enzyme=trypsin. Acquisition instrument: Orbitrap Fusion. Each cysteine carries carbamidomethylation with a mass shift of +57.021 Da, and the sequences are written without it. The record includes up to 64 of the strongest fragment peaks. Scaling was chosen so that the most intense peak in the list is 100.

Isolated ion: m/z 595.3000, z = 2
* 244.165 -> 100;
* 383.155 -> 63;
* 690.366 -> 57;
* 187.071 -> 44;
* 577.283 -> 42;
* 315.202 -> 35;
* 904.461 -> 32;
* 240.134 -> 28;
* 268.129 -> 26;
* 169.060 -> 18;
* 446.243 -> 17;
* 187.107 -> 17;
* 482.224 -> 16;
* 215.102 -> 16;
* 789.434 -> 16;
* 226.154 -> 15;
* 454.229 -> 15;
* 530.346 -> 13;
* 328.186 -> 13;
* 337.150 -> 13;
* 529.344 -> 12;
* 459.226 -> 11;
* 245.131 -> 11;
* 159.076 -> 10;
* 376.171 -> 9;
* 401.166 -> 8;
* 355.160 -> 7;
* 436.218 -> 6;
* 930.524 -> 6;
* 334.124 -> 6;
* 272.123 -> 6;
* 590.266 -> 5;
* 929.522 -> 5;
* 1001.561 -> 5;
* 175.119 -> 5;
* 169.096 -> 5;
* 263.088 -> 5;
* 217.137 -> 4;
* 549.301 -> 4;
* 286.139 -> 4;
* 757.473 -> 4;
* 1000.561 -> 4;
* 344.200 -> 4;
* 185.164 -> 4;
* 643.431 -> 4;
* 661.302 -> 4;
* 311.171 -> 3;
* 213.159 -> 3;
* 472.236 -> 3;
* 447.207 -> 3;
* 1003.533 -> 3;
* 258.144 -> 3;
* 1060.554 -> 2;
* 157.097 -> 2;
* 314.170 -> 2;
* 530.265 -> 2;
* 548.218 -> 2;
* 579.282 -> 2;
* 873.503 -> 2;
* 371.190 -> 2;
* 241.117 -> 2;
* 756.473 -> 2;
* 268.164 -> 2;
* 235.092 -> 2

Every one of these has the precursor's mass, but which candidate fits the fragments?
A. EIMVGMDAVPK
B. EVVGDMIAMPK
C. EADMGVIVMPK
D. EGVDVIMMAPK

The answer is D.

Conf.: confident
Annotated peaks: 157.097: internal-GV, 159.076: a2+, 169.060: b2-H2O+, 169.096: internal-AP, 185.164: internal-VI-CO, 187.071: b2+, 187.107: internal-VD-CO, 213.159: internal-VI, 215.102: internal-VD, 217.137: internal-IM-CO, 226.154: y2-H2O+, 235.092: internal-MM-CO, 244.165: y2+, 245.131: internal-IM, 258.144: a3+, 263.088: internal-MM, 268.129: b3-H2O+, 272.123: internal-GVD, 286.139: b3+, 314.170: internal-VDV, 315.202: y3+, 328.186: internal-DVI, 334.124: internal-MMA, 344.200: internal-VIM, 371.190: internal-GVDV, 376.171: internal-IMM, 383.155: b4-H2O+, 401.166: b4+, 446.243: y4+, 447.207: internal-IMMA, 459.226: internal-DVIM, 482.224: b5-H2O+, 577.283: y5+, 690.366: y6+, 789.434: y7+, 904.461: y8+, 1003.533: y9+, 1060.554: y10+